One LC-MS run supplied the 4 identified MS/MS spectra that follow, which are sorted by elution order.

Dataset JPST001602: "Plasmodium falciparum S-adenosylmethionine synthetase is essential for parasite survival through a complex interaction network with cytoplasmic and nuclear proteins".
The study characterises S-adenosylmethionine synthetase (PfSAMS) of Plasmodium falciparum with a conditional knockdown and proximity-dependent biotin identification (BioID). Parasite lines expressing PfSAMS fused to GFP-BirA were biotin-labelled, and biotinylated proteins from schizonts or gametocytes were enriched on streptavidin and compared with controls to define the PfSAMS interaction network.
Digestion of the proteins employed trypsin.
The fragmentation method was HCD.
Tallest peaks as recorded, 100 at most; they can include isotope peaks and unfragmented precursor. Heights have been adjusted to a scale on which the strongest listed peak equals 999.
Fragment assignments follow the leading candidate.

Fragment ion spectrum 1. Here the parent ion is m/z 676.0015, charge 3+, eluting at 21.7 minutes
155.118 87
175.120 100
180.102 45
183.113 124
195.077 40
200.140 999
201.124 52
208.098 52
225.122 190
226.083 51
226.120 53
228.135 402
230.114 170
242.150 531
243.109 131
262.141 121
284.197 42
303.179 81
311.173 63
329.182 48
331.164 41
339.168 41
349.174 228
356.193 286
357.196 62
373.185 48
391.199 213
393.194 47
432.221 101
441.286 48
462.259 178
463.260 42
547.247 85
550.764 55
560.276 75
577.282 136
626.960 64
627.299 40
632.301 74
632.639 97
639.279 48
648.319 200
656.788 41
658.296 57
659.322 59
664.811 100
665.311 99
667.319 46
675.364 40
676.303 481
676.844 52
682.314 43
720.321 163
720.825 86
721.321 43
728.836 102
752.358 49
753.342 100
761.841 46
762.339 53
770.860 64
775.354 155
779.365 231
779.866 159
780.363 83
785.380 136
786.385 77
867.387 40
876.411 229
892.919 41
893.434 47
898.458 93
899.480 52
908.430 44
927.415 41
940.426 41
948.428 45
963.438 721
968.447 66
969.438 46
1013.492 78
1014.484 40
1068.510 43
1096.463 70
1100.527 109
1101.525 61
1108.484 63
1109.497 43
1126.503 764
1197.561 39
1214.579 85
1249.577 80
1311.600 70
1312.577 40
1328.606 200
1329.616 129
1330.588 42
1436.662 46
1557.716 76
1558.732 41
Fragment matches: 242.150 = b(2); 356.193 = b(3); 779.365 = y(14)²⁺; 349.174 = y(3); 648.319 = y(6); 1328.606 = y(12); 225.122 = b(2)-NH3; 462.259 = y(4); 720.321 = y(13)-NH3²⁺; 779.866 = y(14)²⁺ isotope; 785.380 = y(7); 577.282 = y(5); 1329.616 = y(12) isotope; 262.141 = y(2); 1100.527 = y(10); 728.836 = y(13)²⁺; 664.811 = y(12)²⁺; 665.311 = y(12)²⁺ isotope; 898.458 = y(8); 720.825 = y(13)-NH3²⁺ isotope; 1214.579 = y(11); 780.363 = y(14)²⁺ 2nd isotope; 1013.492 = b(9); 786.385 = y(7) isotope; 1557.716 = y(14); 1311.600 = y(12)-NH3; 770.860 = y(14)-NH3²⁺; 311.173 = int NIT-H2O; 357.196 = b(3) isotope; 1101.525 = y(10) isotope; 550.764 = y(10)²⁺; 329.182 = int NIT; 393.194 = y(7)²⁺; 948.428 = y(17)-NH3²⁺; 721.321 = y(13)-NH3²⁺ 2nd isotope; 463.260 = y(4) isotope; 940.426 = b(17)²⁺; 1558.732 = y(14) isotope; 892.919 = y(16)²⁺; 339.168 = b(3)-NH3; 331.164 = y(3)-H2O; 1197.561 = y(11)-NH3
Sequence: IQNITQNNSDLHADISDK
Reliability: near certain, 99%
Calculated mass: 2024.9763 Da

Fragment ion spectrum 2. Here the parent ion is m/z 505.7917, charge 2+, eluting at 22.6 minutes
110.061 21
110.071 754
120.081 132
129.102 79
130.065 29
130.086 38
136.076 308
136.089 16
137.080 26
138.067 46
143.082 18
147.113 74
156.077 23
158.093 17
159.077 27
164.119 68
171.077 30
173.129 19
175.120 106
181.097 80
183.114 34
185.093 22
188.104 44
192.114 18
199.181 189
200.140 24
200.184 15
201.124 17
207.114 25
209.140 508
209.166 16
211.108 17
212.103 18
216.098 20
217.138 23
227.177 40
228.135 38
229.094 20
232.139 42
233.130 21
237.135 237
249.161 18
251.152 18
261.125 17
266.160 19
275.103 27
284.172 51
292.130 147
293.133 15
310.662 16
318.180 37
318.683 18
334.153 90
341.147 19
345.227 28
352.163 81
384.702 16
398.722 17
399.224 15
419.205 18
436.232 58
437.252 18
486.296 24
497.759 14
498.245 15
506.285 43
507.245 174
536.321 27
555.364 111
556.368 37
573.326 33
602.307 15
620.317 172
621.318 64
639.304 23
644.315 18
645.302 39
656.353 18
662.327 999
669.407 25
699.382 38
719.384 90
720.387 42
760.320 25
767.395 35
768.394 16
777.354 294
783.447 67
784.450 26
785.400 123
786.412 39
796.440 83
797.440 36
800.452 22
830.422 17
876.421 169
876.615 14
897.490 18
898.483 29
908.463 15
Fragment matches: 555.364 = y(5); 175.120 = y(1); 783.447 = y(7); 232.139 = y(2); 228.135 = b(2); 556.368 = y(5) isotope; 345.227 = y(3); 784.450 = y(7) isotope; 669.407 = y(6); 200.140 = a(2); 897.490 = y(8); 158.093 = y(1)-NH3; 211.108 = b(2)-NH3
Sequence: LNNNPLIGR
Reliability: very likely, 90%
Calculated mass: 1009.5669 Da

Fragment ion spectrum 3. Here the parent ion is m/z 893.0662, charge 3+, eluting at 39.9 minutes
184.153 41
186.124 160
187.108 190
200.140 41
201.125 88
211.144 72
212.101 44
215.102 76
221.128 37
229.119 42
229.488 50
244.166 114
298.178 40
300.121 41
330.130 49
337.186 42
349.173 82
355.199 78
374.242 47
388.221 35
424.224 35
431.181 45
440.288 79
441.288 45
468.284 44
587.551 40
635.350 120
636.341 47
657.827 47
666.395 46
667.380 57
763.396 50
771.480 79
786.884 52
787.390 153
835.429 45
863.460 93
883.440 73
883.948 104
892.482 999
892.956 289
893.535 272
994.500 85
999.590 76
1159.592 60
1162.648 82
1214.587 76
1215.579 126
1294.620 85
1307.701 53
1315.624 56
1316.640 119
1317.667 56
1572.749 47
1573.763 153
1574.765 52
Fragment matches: 187.108 = a(2); 635.350 = y(5); 863.460 = y(7); 1294.620 = y(11); 994.500 = y(8); 215.102 = b(2); 330.130 = b(3); 374.242 = y(3); 431.181 = b(4)
Sequence: DVDTTGTLDNYGMGNEMDIFNNLK
Reliability: very likely, 90%
Calculated mass: 2676.1683 Da

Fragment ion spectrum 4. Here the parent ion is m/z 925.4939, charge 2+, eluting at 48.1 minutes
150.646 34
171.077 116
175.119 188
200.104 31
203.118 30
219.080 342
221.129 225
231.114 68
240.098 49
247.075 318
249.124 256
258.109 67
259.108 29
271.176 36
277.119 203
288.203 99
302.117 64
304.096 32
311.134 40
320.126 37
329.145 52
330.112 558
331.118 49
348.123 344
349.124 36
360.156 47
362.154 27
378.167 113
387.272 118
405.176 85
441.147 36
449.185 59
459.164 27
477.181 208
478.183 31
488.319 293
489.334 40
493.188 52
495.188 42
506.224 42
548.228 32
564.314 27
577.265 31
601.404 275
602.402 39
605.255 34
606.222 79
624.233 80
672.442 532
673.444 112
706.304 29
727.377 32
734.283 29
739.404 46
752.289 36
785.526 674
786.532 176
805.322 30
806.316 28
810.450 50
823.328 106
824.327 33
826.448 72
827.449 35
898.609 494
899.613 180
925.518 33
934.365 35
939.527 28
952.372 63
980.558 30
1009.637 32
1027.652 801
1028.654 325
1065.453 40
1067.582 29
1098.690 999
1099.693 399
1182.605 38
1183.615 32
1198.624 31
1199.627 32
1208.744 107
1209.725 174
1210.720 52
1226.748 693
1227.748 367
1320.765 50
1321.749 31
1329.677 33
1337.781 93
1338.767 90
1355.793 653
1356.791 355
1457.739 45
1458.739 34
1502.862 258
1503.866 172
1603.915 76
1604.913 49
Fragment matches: 1098.690 = y(10); 1027.652 = y(9); 1226.748 = y(11); 785.526 = y(7); 1355.793 = y(12); 330.112 = b(3)-H2O; 672.442 = y(6); 898.609 = y(8); 1099.693 = y(10) isotope; 1227.748 = y(11) isotope; 1356.791 = y(12) isotope; 348.123 = b(3); 219.080 = a(2); 1028.654 = y(9) isotope; 247.075 = b(2); 488.319 = y(4); 601.404 = y(5); 1502.862 = y(13); 249.124 = int TF; 221.129 = int TF-CO; 477.181 = b(4)-H2O; 277.119 = int FE; 175.119 = y(1); 899.613 = y(8) isotope; 786.532 = y(7) isotope; 1209.725 = y(11)-NH3; 1503.866 = y(13) isotope; 387.272 = y(3); 378.167 = int TFE; 673.444 = y(6) isotope; 1208.744 = y(11)-H2O; 823.328 = b(7); 288.203 = y(2); 1337.781 = y(12)-H2O; 1338.767 = y(12)-NH3; 405.176 = int FEQ; 624.233 = b(5); 606.222 = b(5)-H2O; 1603.915 = y(14); 231.114 = int TF-H2O; 258.109 = int EQ; 952.372 = b(8); 1210.720 = y(11)-NH3 isotope; 329.145 = int EQA; 240.098 = int EQ-H2O; 1604.913 = y(14) isotope; 331.118 = b(3)-H2O isotope; 360.156 = int TFE-H2O; 506.224 = int TFEQ; 495.188 = b(4); 311.134 = int EQA-H2O; 1065.453 = b(9); 320.126 = a(3); 752.289 = b(6); 271.176 = y(2)-NH3; 349.124 = b(3) isotope; 934.365 = b(8)-H2O; 824.327 = b(7) isotope; 1009.637 = y(9)-H2O; 200.104 = int QA; 478.183 = b(4)-H2O isotope; 805.322 = b(7)-H2O; 734.283 = b(6)-H2O; 259.108 = int FE-H2O
Sequence: DMTFEQAEILALTVLR
Reliability: near certain, 99%
Calculated mass: 1848.9655 Da